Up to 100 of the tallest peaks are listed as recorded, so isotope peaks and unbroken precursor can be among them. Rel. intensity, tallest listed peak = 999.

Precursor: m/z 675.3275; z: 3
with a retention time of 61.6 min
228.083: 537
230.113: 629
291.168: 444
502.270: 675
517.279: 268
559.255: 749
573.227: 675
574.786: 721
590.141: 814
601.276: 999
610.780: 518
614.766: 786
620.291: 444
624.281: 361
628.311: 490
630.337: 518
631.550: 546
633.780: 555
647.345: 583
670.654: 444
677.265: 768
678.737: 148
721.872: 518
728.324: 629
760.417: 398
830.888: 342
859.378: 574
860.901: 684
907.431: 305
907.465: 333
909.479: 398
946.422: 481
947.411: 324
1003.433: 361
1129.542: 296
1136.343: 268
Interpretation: GGDLRN[Deamidated]GTSSGNFLNELSGK
Estimated probability: 75%
Other possibilities: n/a
Neutral mass: 2022.961 Da
Fragment matches:
559.255 → b(12) 2+
574.786 → y(11)-NH3 2+
502.270 → y(9)-H2O 2+
647.345 → y(6)
859.378 → b(9)
946.422 → b(10)
291.168 → y(3)
760.417 → y(7)
1003.433 → b(11)

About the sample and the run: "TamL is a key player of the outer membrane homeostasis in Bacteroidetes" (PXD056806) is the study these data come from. The sample was prepared from Flavobacterium johnsoniae. Sample details: medium: CYE medium. Digestion of the proteins employed trypsin. MS/MS acquired on timsTOF Pro.